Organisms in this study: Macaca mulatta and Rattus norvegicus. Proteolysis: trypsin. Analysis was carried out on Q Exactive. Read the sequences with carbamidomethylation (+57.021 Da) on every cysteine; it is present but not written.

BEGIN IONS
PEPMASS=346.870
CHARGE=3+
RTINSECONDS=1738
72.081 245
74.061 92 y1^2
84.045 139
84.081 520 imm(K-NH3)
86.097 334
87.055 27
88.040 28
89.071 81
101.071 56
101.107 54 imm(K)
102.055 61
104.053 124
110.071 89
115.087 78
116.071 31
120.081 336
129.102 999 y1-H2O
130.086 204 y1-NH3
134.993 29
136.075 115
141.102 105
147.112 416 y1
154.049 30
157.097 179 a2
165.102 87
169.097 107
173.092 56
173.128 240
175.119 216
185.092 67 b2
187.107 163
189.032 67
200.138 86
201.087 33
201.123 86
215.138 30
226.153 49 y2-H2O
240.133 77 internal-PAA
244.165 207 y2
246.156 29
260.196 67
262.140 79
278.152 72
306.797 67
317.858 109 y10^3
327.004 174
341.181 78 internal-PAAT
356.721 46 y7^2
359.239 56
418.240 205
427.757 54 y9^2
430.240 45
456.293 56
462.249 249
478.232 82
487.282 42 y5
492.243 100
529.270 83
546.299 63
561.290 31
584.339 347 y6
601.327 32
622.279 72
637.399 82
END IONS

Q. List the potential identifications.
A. SPAAKPAATPK (0.99)